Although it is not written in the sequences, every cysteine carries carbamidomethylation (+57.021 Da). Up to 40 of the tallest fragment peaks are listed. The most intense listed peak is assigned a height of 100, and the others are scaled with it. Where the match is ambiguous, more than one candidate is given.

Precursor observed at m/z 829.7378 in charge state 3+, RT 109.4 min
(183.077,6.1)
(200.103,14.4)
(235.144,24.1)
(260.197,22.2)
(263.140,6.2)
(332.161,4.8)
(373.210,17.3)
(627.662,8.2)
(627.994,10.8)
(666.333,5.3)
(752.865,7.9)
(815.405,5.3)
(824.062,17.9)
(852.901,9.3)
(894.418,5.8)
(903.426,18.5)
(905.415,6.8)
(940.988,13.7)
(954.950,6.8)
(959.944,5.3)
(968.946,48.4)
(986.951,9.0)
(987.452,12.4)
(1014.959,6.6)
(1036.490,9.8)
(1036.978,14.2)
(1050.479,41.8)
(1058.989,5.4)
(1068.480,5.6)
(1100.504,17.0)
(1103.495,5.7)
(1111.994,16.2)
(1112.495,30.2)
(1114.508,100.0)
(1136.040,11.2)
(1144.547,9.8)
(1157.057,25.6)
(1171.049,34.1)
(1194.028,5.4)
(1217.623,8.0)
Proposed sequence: AQYEDIANRSRAEAETMYQIK, probability 99%
Modified residues: none | Chemical formula: C105H167N31O37S | Calculated mass: 2486.1860 Da | Matched intensity: 58% | Bonds covered: 9 of 20 | Species: Mus musculus | Precursor neutral mass: 2486.192 Da
Peak annotations:
  1114.508 b(19)(2+)
  968.946 b(17)(2+)
  1050.479 b(18)(2+)
  1171.049 b(20)(2+)
  260.197 y(2)
  903.426 b(16)(2+)
  824.062 p-17(3+)
  200.103 b(2)
  940.988 y(16)(2+)
  1136.040 y(19)-17(2+)
  1144.547 y(19)(2+)
  852.901 b(15)(2+)
  752.865 b(13)(2+)
  183.077 b(2)-17
  894.418 b(16)-18(2+)
  959.944 b(17)-18(2+)

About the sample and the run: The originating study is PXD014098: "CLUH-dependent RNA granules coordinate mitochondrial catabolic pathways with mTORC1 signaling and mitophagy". The sample derives from Mus musculus. Sample conditions: material: primary hepatocytes; genotype: liver-specific Cluh knockout. Proteins were proteolysed with trypsin. Instrument and fragmentation method: Q Exactive, HCD.